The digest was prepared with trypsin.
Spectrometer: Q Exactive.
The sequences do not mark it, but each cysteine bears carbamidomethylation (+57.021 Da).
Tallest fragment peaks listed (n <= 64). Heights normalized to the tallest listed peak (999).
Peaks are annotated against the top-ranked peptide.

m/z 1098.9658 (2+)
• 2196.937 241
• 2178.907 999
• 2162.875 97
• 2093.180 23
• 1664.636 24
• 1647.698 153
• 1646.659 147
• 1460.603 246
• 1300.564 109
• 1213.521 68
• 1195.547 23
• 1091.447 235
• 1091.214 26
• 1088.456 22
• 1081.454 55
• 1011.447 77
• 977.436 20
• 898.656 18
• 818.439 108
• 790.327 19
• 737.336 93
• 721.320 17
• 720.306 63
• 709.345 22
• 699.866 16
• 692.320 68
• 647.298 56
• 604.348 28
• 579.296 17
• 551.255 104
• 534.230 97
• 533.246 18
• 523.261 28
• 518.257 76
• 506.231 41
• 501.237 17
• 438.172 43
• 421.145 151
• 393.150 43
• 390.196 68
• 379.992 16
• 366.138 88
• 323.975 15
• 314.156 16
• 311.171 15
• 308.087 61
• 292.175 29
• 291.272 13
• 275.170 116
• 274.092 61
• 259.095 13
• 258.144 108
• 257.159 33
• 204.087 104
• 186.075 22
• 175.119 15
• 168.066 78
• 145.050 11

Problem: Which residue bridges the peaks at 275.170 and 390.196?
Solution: The separation is 115.026, consistent with aspartate (D) at residue mass 115.027.

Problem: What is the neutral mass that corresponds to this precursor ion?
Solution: Neutral mass: 2195.917 Da; formula: (m/z − 1.00728) × 2.

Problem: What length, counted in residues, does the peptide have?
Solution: Its length is 18 residues.

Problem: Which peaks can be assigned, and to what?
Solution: 275.170 [y2]; 390.196 [y3]; 518.257 [y4]; 647.298 [y5]; 1011.447 [y8]; 1213.521 [y10]; 1300.564 [y11]; 1460.603 [y12]; 1646.659 [y13]; 977.436 [y16²⁺]; 438.172 [b4]; 551.255 [b5]; 737.336 [b6]; 257.159 [y2-H2O]; 258.144 [y2-NH3]; 501.237 [y4-NH3]; 421.145 [b4-NH3]; 533.246 [b5-H2O]; 534.230 [b5-NH3]; 720.306 [b6-NH3]; 523.261 [a5]; 709.345 [a6]

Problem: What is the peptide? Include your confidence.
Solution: QDGHLWCSTTSNYEQDQK
Est. probability: 99%